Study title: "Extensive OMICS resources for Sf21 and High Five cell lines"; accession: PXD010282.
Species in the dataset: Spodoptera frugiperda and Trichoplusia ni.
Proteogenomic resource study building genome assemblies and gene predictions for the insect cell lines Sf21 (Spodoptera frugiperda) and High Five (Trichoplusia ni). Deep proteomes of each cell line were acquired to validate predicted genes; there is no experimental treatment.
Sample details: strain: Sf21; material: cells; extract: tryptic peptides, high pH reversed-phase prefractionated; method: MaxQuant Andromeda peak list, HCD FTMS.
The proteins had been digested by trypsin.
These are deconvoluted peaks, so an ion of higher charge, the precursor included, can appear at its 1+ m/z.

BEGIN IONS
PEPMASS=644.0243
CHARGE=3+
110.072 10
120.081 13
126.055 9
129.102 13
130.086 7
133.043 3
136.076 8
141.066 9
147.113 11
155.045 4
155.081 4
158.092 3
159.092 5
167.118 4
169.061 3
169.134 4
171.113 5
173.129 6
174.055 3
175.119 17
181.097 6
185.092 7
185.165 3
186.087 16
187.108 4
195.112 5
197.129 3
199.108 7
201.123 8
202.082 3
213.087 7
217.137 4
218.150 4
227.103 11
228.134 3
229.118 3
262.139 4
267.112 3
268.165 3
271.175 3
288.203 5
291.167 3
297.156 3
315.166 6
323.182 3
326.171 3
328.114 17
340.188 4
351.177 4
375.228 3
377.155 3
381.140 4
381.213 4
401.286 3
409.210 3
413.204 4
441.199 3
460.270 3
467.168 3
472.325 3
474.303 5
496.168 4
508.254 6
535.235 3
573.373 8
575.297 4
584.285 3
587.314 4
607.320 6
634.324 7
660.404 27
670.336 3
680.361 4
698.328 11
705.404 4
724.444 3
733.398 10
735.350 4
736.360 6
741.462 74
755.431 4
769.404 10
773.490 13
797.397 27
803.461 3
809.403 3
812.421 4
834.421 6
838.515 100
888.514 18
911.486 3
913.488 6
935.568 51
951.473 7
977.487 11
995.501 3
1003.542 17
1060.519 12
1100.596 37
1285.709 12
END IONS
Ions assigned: [(175.119, "y1 +R"), (288.203, "y2 +I"), (474.303, "y4 +VS"), (741.462, "y7 +PGI"), (838.515, "y8 +P"), (935.568, "y9 +P"), (187.108, "b2 +VS"), (584.285, "b5 +LM(+15.99)H"), (698.328, "b7 +GG"), (797.397, "b8 +V"), (995.501, "b10 +PT"), (158.092, "y1-NH3"), (271.175, "y2-NH3"), (733.398, "b8-CH4SO"), (977.487, "b10-H2O"), (670.336, "a7"), (769.404, "a8"), (268.165, "PGI internal"), (351.177, "HGGV internal"), (110.072, "H immonium")]
Possible sequences:
1. VSLM(+15.99)HGGVPTPPPGIVSIR (99%)
Elemental formula: C86H144N24O24S | Precursor mass error: +0.2 ppm | Matched intensity: 41% | Backbone bonds with an ion: 10 of 18 | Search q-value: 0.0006 | Residues whose order the peaks leave open: V1-S2, L3-H5, P9-T10, P13-I15, V16-S17